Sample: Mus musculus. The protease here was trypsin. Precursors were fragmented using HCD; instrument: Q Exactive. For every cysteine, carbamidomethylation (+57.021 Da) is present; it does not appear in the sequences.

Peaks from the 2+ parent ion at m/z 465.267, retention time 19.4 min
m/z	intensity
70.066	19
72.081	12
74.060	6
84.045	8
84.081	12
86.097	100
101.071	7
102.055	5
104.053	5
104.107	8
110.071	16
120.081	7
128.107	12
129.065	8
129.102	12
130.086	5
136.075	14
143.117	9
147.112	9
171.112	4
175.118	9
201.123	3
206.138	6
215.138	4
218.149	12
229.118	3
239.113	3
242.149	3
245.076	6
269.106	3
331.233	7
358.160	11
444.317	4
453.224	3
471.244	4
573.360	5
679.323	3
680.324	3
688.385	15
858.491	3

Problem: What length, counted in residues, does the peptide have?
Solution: 9 residues long.

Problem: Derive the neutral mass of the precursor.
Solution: Take the m/z, subtract 1.00728, multiply what remains by 2, and you get 928.519 Da.

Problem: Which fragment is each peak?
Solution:
m/z 147.112: y1
m/z 218.149: y2
m/z 331.233: y3
m/z 444.317: y4
m/z 573.360: y5
m/z 688.385: y6
m/z 858.491: y8
m/z 129.065: b2
m/z 242.149: b3
m/z 129.102: y1-H2O
m/z 130.086: y1-NH3
m/z 201.123: y2-NH3
m/z 101.071: a2
m/z 143.117: internal-GL-CO
m/z 171.112: internal-GL
m/z 229.118: internal-LD
m/z 245.076: internal-DE
m/z 358.160: internal-LDE
m/z 471.244: internal-LDEI
m/z 84.045: imm(E-H2O)
m/z 84.081: imm(K-NH3)
m/z 86.097: imm(L/I)
m/z 102.055: imm(E)

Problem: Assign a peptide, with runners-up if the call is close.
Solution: AGLDEIIAK
Conf.: 0.99

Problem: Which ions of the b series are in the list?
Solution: b2 and b3.

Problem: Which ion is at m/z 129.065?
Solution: That's b2 at m/z 129.065, in other words the first 2 residues (AG), charge 1+.